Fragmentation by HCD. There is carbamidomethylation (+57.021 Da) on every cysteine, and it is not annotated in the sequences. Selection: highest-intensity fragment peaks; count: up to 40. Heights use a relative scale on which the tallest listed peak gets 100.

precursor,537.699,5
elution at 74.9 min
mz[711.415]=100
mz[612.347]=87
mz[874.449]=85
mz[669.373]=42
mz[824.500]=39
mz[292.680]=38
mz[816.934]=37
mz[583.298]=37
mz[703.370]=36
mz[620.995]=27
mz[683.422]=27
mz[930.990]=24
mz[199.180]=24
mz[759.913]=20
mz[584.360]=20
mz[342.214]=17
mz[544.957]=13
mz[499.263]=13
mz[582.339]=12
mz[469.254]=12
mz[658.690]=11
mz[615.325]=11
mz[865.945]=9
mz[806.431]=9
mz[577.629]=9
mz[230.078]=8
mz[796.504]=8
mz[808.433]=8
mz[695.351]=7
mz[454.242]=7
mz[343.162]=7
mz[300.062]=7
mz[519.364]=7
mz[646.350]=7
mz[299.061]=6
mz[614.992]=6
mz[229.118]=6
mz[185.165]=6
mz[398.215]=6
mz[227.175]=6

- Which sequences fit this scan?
  SGPRTLVLLDNLNVRETHSLFFR
Probability: 99%

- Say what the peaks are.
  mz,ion
199.180,internal LL-CO
227.175,internal LL
229.118,internal LD
230.078,internal DN
343.162,internal LDN
398.215,b4
454.242,y7++
469.254,y3
499.263,b5
544.957,y13+++
582.339,y4
583.298,y14+++
612.347,b6
620.995,y15+++
646.350,y10++
658.690,y16+++
669.373,y5
683.422,a7
703.370,y11++
711.415,b7
759.913,y12++
796.504,a8
806.431,y6
816.934,y13++
824.500,b8
874.449,y14++
930.990,y15++